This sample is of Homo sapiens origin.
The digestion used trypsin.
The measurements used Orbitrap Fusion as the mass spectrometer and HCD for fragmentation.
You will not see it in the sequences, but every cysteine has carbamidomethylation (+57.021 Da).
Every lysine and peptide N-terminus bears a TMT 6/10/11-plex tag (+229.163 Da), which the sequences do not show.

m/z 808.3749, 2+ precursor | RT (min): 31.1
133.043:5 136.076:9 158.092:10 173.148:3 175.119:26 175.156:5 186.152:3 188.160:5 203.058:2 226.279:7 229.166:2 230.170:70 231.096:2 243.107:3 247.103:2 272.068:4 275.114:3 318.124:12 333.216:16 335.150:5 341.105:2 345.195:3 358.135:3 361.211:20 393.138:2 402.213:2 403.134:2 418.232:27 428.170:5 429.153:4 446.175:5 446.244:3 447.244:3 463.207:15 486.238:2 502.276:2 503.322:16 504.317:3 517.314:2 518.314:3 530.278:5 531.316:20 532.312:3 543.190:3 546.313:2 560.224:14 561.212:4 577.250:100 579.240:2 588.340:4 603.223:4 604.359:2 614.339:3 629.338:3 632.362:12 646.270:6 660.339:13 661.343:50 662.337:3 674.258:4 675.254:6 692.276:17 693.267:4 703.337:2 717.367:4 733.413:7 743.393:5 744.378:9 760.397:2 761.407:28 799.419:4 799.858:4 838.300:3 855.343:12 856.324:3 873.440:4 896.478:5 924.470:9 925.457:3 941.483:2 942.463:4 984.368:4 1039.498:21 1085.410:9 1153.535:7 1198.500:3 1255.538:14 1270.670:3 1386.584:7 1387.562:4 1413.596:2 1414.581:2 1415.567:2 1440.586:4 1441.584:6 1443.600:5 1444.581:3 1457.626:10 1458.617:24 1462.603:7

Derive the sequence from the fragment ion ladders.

The precursor m/z of 808.3749 at charge 2+ translates to a neutral mass of 1614.735 Da.

y ions, from the C-terminus, starting at water plus a proton (19.018):
y1 175.119: +156.101 = R
y2 335.150: +160.031 = C(+57.02)
y3 463.207: +128.057 = Q
y4 577.250: +114.043 = N
y5 692.276: +115.026 = perhaps D
y6 855.343: +163.067 = Y
y? 1255.538: +400.195 = an open gap
Between the last y ion and the whole peptide (MH+): 360.20 = M with the terminal +229.16

Starting from a proton (1.007), the b series reads from the N-terminus:
b1 361.211: +360.204 = M with the terminal +229.16
b2 418.232: +57.021 = G
b3 531.316: +113.084 = L/I
b4 632.362: +101.046 = T
b5 761.407: +129.045 = E
b6 924.470: +163.063 = Y
b7 1039.498: +115.028 = perhaps D
b8 1153.535: +114.037 = N
Step from the last b ion to MH+ less water: 444.20 = an open gap

From these steps alone: MGLTEY<gap 115.028>NQCR. Each L may be isoleucine.

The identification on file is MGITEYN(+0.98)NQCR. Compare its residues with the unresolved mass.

The gap of 115.028 is N(+0.98), calculated 115.027.
Total: 1614.733 Da calculated, 1614.735 Da from the precursor.

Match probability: 0.99
Identified fragments:
  577.250 y4
  230.170 tag ion
  761.407 b5
  418.232 b2
  175.119 y1
  1039.498 b7
  531.316 b3
  361.211 b1
  692.276 y5
  503.322 a3
  333.216 a1
  463.207 y3
  560.224 y4-17
  1255.538 y10
  855.343 y6
  318.124 y2-17
  632.362 b4
  158.092 y1-17
  924.470 b6
  136.076 imm Y
  1153.535 b8
  733.413 a5
  675.254 y5-17
  335.150 y2
  896.478 a6
  743.393 b5-18
  133.043 imm C(cam)
  428.170 y6^2+
  799.858 parent-17^2+
  358.135 internal N(+0.98)NQ
  243.107 internal NQ
  231.096 internal TE
  393.138 internal YN(+0.98)N